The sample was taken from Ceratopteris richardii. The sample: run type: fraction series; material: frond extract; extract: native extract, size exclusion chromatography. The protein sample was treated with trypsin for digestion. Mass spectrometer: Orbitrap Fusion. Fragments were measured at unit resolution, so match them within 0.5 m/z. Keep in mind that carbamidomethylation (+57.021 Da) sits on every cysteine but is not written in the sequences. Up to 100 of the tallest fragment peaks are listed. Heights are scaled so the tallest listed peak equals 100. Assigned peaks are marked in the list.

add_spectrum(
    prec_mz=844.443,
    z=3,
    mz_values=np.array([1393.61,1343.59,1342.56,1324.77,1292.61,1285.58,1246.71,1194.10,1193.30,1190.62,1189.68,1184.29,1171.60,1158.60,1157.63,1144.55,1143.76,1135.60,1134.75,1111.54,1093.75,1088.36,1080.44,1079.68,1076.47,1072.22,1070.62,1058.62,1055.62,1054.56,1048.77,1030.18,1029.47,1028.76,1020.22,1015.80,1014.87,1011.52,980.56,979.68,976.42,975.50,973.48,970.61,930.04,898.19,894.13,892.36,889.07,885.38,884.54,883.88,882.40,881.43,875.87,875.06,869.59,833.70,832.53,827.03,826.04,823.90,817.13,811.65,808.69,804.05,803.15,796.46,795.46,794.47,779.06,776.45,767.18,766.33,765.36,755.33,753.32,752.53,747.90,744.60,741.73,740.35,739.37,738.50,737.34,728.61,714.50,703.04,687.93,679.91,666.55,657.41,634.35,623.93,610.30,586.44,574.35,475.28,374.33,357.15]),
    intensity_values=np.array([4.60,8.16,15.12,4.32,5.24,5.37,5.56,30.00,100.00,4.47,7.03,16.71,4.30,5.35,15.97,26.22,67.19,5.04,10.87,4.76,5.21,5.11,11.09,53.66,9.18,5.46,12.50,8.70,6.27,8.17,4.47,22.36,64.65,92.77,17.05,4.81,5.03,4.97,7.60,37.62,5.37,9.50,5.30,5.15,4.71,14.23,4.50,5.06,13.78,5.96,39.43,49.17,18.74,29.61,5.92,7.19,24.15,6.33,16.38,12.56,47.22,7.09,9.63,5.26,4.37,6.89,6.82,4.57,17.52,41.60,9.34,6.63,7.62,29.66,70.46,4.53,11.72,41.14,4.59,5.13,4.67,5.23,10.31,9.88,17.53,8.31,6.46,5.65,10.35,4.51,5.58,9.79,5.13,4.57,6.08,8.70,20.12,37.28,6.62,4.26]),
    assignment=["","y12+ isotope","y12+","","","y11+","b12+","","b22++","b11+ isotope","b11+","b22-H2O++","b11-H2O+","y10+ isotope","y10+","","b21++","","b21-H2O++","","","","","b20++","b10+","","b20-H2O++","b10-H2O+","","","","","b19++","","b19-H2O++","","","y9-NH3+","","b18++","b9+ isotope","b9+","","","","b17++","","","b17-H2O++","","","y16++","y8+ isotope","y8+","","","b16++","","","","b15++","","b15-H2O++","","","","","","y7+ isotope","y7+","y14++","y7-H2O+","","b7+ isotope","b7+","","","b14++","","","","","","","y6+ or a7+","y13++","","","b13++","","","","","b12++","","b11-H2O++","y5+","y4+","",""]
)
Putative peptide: THLQDAVPLTLGQEFSGYVTQVK
Est. probability: 99%
Formula: C114H179N29O36
Share of listed intensity explained: 66%
Cleavages seen: 15 of 22
Protein: fumarate hydratase (KP509_28G057900, A0A8T2REF4)
Location: 223-245
Protein's organism: Ceratopteris richardii
Neutral mass: 2530.307 Da
Order not shown by the fragments: T1-V7, P8-L9